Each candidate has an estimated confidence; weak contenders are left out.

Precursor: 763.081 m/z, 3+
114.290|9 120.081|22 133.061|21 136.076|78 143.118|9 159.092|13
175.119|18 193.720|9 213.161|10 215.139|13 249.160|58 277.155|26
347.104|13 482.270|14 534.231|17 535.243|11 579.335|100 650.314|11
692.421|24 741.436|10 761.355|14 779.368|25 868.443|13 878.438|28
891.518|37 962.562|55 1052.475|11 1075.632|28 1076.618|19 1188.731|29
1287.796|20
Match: YLYC[+57.0215]GELTVLLAQAIPLH[+57.0215]R - 0.70; anything else - 0.30
Explained peaks:
ion	m/z
y4	579.335
Imm-Y	136.076
a2	249.160
y8	962.562
y7	891.518
y10	1188.731
y9	1075.632
b2	277.155
y5	692.421
y11	1287.796
y1	175.119
internal-LT	215.139
internal-C[+57.0215]GE	347.104
internal-VL	213.161

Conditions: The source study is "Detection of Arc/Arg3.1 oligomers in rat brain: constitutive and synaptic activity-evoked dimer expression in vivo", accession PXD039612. Sample species: Rattus norvegicus. Digestion was done with trypsin. MS instrument: Orbitrap Exploris 480 | fragmentation: HCD.